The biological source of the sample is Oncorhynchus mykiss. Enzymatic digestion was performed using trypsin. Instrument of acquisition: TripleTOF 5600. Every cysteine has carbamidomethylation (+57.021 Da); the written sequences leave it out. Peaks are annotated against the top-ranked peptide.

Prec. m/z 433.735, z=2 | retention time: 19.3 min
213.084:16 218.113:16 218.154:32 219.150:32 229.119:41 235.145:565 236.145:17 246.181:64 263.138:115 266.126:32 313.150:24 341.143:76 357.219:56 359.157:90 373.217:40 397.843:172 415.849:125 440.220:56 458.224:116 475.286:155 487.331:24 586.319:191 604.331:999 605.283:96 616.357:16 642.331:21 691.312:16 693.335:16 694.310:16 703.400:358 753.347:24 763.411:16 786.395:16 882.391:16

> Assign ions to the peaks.
604.331 y5+, 235.145 a2+, 703.400 y6+, 586.319 y5-H2O+, 475.286 y4+, 458.224 int VETQ, 263.138 b2+, 359.157 int ETQ, 341.143 int ETQ-H2O, 246.181 y2+, 357.219 y3-NH3+, 229.119 int VE

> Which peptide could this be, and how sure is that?
YVETQVK (prob. 95%)

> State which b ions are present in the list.
b2.